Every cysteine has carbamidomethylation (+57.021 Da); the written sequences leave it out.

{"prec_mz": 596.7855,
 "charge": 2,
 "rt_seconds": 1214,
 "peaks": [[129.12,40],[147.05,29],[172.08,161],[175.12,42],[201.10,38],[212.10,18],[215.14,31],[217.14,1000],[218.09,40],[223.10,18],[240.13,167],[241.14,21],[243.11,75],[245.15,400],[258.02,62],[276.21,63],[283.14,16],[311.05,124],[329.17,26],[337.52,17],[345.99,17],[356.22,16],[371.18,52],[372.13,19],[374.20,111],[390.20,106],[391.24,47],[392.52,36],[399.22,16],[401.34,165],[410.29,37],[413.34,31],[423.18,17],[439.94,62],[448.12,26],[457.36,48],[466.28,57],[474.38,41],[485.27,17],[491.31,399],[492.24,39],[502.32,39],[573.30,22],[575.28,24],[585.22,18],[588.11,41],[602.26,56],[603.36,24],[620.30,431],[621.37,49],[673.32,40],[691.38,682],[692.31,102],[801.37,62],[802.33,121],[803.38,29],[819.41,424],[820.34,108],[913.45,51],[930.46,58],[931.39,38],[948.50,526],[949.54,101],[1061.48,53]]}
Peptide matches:
  MLEQAETNTR - high, 99%
Molecular formula: C47H81N15O19S; Theoretical neutral mass: 1191.5554 Da; Mass error: +0.9 ppm; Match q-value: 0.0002; From protein: Phasin family protein (N4G62_15075, A0ABU5LTT7); Location: 35-44
Fragment ions: 175.12 y1; 217.14 a2; 245.15 b2; 276.21 y2; 311.05 y5^2; 356.22 b3-H2O; 374.20 b3; 390.20 y3; 401.34 y7-H2O^2; 410.29 y7^2; 485.27 b4-NH3; 491.31 y4; 492.24 y4+i; 502.32 b4; 573.30 b5; 602.26 y5-H2O; 620.30 y5; 621.37 y5+i; 673.32 y6-H2O; 691.38 y6; 692.31 y6+i; 801.37 y7-H2O; 802.33 y7-NH3; 803.38 b7; 819.41 y7; 820.34 y7+i; 930.46 y8-H2O; 948.50 y8; 949.54 y8+i; 1061.48 y9

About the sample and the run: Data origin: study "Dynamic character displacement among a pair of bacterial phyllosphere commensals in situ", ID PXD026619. The study's record names Rhizobium sp. Leaf68 and Sphingomonas sp. Leaf257. The proteins underwent trypsin digestion. The spectra come from Orbitrap Fusion, and fragmentation was by HCD. Low-resolution MS/MS; allow 0.5 m/z on fragment masses.